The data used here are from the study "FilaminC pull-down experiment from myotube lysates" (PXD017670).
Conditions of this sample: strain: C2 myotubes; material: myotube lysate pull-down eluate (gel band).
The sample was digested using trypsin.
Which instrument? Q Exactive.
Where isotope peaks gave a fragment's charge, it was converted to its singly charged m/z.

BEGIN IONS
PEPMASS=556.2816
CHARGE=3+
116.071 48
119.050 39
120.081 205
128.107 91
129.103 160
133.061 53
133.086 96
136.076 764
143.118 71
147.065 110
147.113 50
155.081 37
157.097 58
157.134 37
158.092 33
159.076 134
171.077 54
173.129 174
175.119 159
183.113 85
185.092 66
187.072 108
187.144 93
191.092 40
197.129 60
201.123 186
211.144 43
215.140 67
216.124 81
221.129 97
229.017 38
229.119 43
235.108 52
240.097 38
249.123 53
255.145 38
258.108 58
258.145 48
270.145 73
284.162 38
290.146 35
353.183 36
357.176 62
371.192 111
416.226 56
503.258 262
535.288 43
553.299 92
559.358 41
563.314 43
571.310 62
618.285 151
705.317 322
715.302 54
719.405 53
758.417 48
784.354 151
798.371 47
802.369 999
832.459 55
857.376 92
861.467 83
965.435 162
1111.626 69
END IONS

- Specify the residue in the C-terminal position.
  Arginine [R].

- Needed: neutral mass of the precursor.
  1665.823 Da; that is (m/z − 1.00728) times 3.

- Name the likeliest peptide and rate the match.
  VTSSITIYPSDSSGPR (99%)

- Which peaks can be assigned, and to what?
  y1 = 175.119, y4 = 416.226, y5 = 503.258, y6 = 618.285, y7 = 705.317, y8 = 802.369, y9 = 965.435, b2 = 201.123, y1-17 = 158.092, y2-17 = 255.145, y8-18 = 784.354, b2-18 = 183.113, b3-18 = 270.145, b4-18 = 357.176, b6-18 = 571.310, a2 = 173.129, int. GP = 155.081, int. PS-28 = 157.097, int. PS = 185.092, int. IT-28 = 187.144, int. IT-18 = 197.129, int. IT = 215.140, imm(Y) = 136.076

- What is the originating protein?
  Leucine zipper protein 1 (Luzp1, Q8R4U7, Mus musculus), residues 793 to 808 (not unique: other genes encoding it, 1).

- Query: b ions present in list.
  b2.

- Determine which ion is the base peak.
  You are looking at y8 at m/z 802.369, which corresponds to the last 8 residues (PSDSSGPR), charge 1+.